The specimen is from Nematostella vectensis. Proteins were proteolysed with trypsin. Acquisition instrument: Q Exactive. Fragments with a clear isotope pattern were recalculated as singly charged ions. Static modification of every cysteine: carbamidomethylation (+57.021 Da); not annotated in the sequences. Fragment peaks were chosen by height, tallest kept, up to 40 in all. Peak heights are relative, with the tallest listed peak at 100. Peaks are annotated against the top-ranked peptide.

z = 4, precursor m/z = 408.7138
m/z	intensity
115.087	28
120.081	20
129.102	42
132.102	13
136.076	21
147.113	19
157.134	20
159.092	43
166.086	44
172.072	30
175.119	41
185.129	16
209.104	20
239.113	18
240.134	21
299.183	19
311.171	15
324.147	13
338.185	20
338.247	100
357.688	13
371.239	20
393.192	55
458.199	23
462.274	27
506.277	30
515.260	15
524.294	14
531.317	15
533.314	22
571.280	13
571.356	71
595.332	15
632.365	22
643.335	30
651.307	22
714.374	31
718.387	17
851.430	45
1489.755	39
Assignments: 115.09: a1 | 159.09: immonium W | 175.12: y1 | 299.18: b2 | 338.19: int. HIS | 357.69: y6^2+ | 393.19: y3 | 506.28: y4 | 524.29: b4 | 595.33: b5 | 643.34: y5 | 714.37: y6 | 851.43: y7 | 1489.76: y12
Suggested sequence: [+43.0058]-VRPQAWHAHISMR (prob. 80%)
Measured neutral mass: 1630.826 Da